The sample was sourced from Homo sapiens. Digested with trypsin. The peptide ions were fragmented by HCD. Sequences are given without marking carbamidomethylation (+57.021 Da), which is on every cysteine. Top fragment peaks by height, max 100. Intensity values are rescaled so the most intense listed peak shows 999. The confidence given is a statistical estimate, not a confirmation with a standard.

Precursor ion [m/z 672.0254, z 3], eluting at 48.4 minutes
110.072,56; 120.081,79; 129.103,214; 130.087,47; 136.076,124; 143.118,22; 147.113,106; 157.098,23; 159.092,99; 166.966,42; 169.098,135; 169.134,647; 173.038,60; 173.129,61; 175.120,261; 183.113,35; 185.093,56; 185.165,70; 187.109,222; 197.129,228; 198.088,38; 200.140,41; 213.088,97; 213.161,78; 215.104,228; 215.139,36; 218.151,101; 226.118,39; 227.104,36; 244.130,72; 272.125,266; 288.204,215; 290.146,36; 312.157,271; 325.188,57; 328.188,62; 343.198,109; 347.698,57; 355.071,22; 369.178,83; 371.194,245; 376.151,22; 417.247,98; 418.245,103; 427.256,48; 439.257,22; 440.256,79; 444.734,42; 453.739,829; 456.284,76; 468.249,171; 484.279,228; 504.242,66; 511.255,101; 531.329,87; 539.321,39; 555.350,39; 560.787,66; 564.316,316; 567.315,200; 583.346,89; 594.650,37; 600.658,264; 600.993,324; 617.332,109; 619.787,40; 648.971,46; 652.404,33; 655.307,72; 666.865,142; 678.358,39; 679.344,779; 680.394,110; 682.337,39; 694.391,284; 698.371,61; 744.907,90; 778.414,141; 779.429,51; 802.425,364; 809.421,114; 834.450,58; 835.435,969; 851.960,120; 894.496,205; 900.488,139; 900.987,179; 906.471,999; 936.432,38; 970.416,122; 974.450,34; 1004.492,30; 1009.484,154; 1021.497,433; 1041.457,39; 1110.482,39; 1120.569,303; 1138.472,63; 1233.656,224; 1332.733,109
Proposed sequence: VDPVDGVVLVDPDYLKDR [confident, 99%]
Error: +6.2 ppm
Bonds covered: 15 of 17
Measured neutral mass: 2013.054 Da
Annotated peaks: [(175.12, "y1 +R"), (290.15, "y2 +D"), (418.25, "y3 +K"), (531.33, "y4 +L"), (694.39, "y5 +Y"), (347.70, "y5(2+)"), (809.42, "y6 +D"), (906.47, "y7 +P"), (453.74, "y7(2+)"), (1021.50, "y8 +D"), (511.26, "y8(2+)"), (1120.57, "y9 +V"), (560.79, "y9(2+)"), (1233.66, "y10 +L"), (617.33, "y10(2+)"), (1332.73, "y11 +V"), (666.87, "y11(2+)"), (744.91, "y13(2+) +GV"), (802.43, "y14(2+) +D"), (851.96, "y15(2+) +V"), (900.49, "y16(2+) +P"), (600.66, "y16(3+)"), (215.10, "b2 +VD"), (312.16, "b3 +P"), (682.34, "b7"), (894.50, "b9 +VL"), (444.73, "y7-H2O(2+)"), (187.11, "a2"), (129.10, "internal GV-CO"), (157.10, "internal GV"), (169.13, "internal PV-CO"), (185.09, "internal DP-CO"), (185.17, "internal VL-CO"), (197.13, "internal PV"), (213.09, "internal DP"), (213.16, "internal VL"), (244.13, "internal KD"), (272.13, "internal VDG"), (328.19, "internal LVD"), (369.18, "internal PVDG"), (371.19, "internal VDGV"), (376.15, "internal PDY"), (427.26, "internal VLVD"), (468.25, "internal PVDGV"), (567.32, "internal PVDGVV"), (136.08, "imm. Y"), (600.99, "y16(3+) M+1"), (900.99, "y16(2+) M+1")]